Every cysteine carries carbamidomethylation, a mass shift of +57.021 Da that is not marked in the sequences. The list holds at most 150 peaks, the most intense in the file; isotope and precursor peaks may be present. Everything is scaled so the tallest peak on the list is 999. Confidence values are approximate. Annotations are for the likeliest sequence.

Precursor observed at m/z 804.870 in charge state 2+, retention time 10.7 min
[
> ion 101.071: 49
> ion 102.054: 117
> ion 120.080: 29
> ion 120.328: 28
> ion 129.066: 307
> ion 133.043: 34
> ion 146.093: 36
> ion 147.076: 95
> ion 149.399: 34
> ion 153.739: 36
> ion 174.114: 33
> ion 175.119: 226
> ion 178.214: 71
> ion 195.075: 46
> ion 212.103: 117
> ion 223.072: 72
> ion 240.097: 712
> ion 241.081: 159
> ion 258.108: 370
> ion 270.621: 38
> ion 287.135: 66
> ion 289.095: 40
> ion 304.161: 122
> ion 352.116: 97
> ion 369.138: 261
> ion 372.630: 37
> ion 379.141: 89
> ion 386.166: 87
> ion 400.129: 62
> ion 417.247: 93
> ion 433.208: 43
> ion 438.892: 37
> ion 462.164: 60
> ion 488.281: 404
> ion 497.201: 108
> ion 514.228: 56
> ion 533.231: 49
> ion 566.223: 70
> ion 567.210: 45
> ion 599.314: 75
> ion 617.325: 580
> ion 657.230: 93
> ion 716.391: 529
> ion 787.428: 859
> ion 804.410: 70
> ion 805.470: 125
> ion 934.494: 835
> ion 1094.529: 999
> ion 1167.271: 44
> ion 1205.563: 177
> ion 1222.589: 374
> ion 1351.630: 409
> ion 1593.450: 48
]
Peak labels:
175.119: y1
304.161: y2
417.247: y3
488.281: y4
617.325: y5
716.391: y6
787.428: y7
934.494: y8
1094.529: y9
1222.589: y10
1351.630: y11
258.108: b2
287.135: y2-NH3
599.314: y5-H2O
1205.563: y10-NH3
240.097: b2-H2O
241.081: b2-NH3
369.138: b3-H2O
497.201: b4-H2O
657.230: b5-H2O
102.054: a1
289.095: internal QC
379.141: internal CFA
386.166: internal QEQ
101.071: immonium Q
120.080: immonium F
133.043: immonium C(cam)
Best hit: EQEQCFAVEALER, probability 99%
Elemental formula: C67H105N19O25S
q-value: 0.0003
Observed mass: 1607.725 Da
Residues whose order the peaks leave open: E1-Q2

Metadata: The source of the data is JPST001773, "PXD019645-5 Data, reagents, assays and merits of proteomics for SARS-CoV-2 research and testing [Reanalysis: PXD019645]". The peptides result from digestion with trypsin. Measurements were performed with Orbitrap Fusion Lumos as the instrument.